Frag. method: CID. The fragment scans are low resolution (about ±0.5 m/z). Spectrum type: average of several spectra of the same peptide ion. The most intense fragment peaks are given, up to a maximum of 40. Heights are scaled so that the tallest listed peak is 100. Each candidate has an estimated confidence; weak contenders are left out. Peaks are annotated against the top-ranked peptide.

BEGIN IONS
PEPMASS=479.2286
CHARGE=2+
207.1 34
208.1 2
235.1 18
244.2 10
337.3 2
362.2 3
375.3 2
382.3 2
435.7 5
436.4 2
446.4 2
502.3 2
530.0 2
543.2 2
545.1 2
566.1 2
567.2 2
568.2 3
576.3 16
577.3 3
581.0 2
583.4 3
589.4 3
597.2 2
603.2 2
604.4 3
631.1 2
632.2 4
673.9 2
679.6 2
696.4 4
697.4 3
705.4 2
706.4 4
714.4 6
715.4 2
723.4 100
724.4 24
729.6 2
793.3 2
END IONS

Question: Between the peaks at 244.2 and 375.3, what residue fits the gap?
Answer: The spacing of 131.1 matches methionine (M), whose residue mass is 131.0.

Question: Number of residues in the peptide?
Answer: Length: 8 residues.

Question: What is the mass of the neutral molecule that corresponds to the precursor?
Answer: With 1.00728 as the proton mass, (m/z − 1.00728) × 2 = 956.443 Da.

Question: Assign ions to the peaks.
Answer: 244.2 = y2, 375.3 = y3, 576.3 = y5, 723.4 = y6, 362.2 = y6(2+), 235.1 = b2, 382.3 = b3, 583.4 = b5, 714.4 = b6, 706.4 = y6-17, 696.4 = b6-18, 207.1 = a2, 577.3 = y5+i, 715.4 = b6+i, 724.4 = y6+i

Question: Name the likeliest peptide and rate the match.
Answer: SFFNSMPK [0.99]

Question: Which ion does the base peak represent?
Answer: The peak at m/z 723.4 is assigned to y6, which represents the last 6 residues (FNSMPK), charge 1+.

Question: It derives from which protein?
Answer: GMP synthase [glutamine-hydrolyzing] (gua2, Q9P772), residues 136 to 143.

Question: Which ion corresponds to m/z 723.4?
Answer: What appears at m/z 723.4 is y6, namely the last 6 residues (FNSMPK), charge 1+.

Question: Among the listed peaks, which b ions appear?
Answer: b2, b3, b5 and b6.